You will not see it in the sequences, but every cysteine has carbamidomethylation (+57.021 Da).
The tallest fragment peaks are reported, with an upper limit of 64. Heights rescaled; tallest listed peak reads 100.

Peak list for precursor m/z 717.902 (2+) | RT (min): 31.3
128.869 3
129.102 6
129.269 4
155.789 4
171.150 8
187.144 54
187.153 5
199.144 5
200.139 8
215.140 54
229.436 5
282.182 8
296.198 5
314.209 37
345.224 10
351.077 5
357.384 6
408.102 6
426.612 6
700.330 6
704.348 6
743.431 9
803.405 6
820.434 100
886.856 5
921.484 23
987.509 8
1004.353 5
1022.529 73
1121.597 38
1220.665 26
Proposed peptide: TIVVTTPGTYQVR
Probability correct: 90%
Modifications: none
Calculated monoisotopic mass: 1433.7878 Da
Intensity explained: 79%
Protein match: SprB (sprB, A1E5U5)
Protein positions: 413-425
Species: Flavobacterium johnsoniae
Observed mass: 1433.789 Da
Termini: one end was not made by the enzyme
Residues whose order the peaks leave open: T1-I2, P7-R13
Annotation:
y7: 820.434
y8: 921.484
y9: 1022.529
y10: 1121.597
y11: 1220.665
b2: 215.140
b3: 314.209
y7-NH3: 803.405
b3-H2O: 296.198
a2: 187.144
internal VV-CO: 171.150
internal VV: 199.144

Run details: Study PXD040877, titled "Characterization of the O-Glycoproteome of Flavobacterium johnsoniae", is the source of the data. The sample was taken from Flavobacterium johnsoniae UW101. Experimental condition: strain: UW101; extract: SDS-PAGE gel bands, trypsin digest. The digest was prepared with trypsin. For these measurements the instrument was Orbitrap Fusion Lumos.